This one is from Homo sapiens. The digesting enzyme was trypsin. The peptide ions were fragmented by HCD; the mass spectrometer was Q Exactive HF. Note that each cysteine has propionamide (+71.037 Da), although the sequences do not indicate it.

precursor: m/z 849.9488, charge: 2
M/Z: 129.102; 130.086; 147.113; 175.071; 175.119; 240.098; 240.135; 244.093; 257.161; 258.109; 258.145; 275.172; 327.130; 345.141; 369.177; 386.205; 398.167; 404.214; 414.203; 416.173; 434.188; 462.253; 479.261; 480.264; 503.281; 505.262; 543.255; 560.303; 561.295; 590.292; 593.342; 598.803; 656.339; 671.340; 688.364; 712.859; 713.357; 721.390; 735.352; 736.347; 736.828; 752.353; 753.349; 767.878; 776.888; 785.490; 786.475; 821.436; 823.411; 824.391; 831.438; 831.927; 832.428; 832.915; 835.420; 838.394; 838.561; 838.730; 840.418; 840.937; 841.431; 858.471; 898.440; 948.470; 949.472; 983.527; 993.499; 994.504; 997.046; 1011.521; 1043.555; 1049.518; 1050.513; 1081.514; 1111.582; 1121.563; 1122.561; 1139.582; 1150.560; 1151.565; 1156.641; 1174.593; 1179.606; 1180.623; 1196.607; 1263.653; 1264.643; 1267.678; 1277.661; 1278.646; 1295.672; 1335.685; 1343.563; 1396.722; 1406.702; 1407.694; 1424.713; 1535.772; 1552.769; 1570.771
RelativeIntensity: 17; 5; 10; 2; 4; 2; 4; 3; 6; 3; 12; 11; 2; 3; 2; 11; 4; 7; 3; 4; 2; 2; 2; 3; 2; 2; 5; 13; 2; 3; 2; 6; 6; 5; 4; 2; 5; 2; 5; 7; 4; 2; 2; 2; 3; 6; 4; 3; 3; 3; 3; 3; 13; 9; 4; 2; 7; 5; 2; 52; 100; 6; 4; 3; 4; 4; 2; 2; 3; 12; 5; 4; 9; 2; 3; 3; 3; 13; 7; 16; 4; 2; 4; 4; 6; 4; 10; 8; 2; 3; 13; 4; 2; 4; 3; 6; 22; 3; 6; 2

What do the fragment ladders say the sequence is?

The uncharged mass of the precursor at m/z 849.9488 (2+) is 1697.883 Da.

Reading the y ions from the C-terminus, with water plus a proton (19.018) as the start:
y1 147.113: +128.095 = K
y2 275.172: +128.059 = Q
y3 404.214: +129.042 = E
y4 503.281: +99.067 = V
y5 560.303: +57.022 = G
y6 688.364: +128.061 = Q
y8 858.471: +170.107 = a gap consistent with A + V, or G + L/I
y10 1043.555: +185.084 = a gap consistent with A + N, or G + Q
y11 1156.641: +113.086 = L/I
Step from the last y ion to MH+: 542.25 = an unassigned stretch

b series, read from the N-terminus, starting from a proton (1.007):
b? 414.203: +413.196 = an unassigned stretch
b? 543.255: +129.052 = E
b? 656.339: +113.084 = L/I
b? 713.357: +57.018 = G
b? 898.440: +185.083 = a gap consistent with A + N, or G + Q
b? 1011.521: +113.081 = L/I
b? 1139.582: +128.061 = Q
b? 1196.607: +57.025 = G
b? 1295.672: +99.065 = V
b? 1424.713: +129.041 = E
b? 1552.769: +128.056 = Q
What is left from the last b ion to MH+ less water: 128.11 = K

Given the precursor mass, the b ion at 713.357 and the y ion at 858.471 break bonds that are 128.07 apart: Q
Given the precursor mass, the b ion at 898.440 and the y ion at 858.471 break bonds that are 57.01 apart: G

The steps fix [413.196]ELGQGLQGVEQK, where a mass stands for residues that they leave open. Read L as L or I.

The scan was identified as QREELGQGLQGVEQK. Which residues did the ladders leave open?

413.196 Da is QRE, whose residues add up to 413.202.
Whole peptide: calculated 1697.870 Da, measured 1697.883.

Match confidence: 95%
Runners-up: QERELGQGLQGVEQK [5%]
Fragment assignments for the first candidate:
129.102: y1-H2O
130.086: y1-NH3
147.113: y1
240.098: internal EQ-H2O
257.161: y2-H2O
258.109: internal EQ
258.145: y2-NH3
275.172: y2
386.205: y3-H2O
404.214: y3
414.203: b3
503.281: y4
543.255: b4
560.303: y5
561.295: b10-H2O²⁺
590.292: b11-NH3²⁺
598.803: b11²⁺
656.339: b5
671.340: y6-NH3
688.364: y6
712.859: b13²⁺
713.357: b6
767.878: b14-H2O²⁺
776.888: b14²⁺
823.411: b7-H2O
824.391: b7-NH3
840.937: p-H2O²⁺
841.431: p-H2O²⁺ 13C
858.471: y8
898.440: b8
983.527: a9
993.499: b9-H2O
994.504: b9-NH3
1011.521: b9
1043.555: y10
1111.582: a10
1121.563: b10-H2O
1122.561: b10-NH3
1139.582: b10
1156.641: y11
1196.607: b11
1267.678: y12-H2O
1277.661: b12-H2O
1278.646: b12-NH3
1295.672: b12
1396.722: y13-H2O
1406.702: b13-H2O
1407.694: b13-NH3
1424.713: b13
1552.769: b14